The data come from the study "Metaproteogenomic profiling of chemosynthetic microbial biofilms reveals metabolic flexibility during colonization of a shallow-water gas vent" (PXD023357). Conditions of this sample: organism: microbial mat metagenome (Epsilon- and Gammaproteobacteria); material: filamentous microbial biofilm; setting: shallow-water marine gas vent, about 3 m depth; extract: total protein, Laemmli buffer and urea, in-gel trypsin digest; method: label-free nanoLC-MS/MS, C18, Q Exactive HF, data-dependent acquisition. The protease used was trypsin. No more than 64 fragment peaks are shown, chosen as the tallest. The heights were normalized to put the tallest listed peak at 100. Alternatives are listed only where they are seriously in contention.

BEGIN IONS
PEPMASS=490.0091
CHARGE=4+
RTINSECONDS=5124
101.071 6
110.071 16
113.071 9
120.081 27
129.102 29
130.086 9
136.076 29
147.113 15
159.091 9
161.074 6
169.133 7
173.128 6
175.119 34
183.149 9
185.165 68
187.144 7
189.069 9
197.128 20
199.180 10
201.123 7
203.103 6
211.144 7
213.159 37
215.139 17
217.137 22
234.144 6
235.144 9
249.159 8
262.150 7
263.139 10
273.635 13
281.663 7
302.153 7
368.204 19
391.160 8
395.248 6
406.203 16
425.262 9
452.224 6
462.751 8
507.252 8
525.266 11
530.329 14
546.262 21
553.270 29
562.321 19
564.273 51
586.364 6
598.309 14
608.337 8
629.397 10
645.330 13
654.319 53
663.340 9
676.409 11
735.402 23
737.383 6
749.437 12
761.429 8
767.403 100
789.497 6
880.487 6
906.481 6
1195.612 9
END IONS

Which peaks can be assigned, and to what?
110.071 is H immonium; 136.076 is Y immonium; 175.119 is y1; 262.150 is y2; 273.635 is y6-H2O++; 406.203 is y4; 452.224 is b4; 462.751 is b8++; 507.252 is y5; 546.262 is y6-H2O; 564.273 is y6; 598.309 is b11++; 645.330 is b6-NH3; 663.340 is y7; 761.429 is b7; 767.403 is b15-H2O++; 906.481 is b8-H2O; 1195.612 is b11

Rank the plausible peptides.
EKGHPLVYVGDVVGTGSSR (prob. 0.99)

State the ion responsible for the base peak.
That's b15-H2O++ at m/z 767.403, in other words the first 15 residues (EKGHPLVYVGDVVGT), charge 2+ after loss of water.

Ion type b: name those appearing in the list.
b4, b7, b8 and b11.